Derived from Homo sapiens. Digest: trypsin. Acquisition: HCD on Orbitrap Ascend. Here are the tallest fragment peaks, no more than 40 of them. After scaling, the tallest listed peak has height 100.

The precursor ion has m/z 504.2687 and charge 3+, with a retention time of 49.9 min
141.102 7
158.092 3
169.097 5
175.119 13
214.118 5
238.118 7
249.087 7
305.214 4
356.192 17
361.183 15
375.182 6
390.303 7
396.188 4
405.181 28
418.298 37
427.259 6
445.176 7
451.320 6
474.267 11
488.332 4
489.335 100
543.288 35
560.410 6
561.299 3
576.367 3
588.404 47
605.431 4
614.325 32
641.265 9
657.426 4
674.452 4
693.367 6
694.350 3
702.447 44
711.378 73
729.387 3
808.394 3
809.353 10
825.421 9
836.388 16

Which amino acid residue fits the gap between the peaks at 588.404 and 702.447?
Observed difference: 114.043. Matching residue: asparagine (N). Residue mass: 114.043.

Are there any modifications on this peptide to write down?
Yes, a TMTpro tag on the N-terminus and phosphorylation on S7.

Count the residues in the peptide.
It has 11 residues.

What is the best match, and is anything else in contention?
[TMTpro]-IAVNPAS[Phospho]LGER
How sure: almost certain
Competing matches: none close

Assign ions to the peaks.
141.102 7 int(PA-CO)
158.092 3 y1-NH3
169.097 5 int(PA)
175.119 13 y1
214.118 5 int(VN)
238.118 7 none
249.087 7 none
305.214 4 whole tag
356.192 17 y7-H3PO4^2
361.183 15 y3
375.182 6 none
390.303 7 a1
396.188 4 none
405.181 28 y7^2
418.298 37 b1
427.259 6 none
445.176 7 none
451.320 6 none
474.267 11 y4
488.332 4 none
489.335 100 b2
543.288 35 y5-H3PO4
560.410 6 a3
561.299 3 none
576.367 3 none
588.404 47 b3
605.431 4 none
614.325 32 y6-H3PO4
641.265 9 y5
657.426 4 none
674.452 4 a4
693.367 6 none
694.350 3 none
702.447 44 b4
711.378 73 y7-H3PO4
729.387 3 none
808.394 3 none
809.353 10 y7
825.421 9 y8-H3PO4
836.388 16 none

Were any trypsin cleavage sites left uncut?
Count: 0.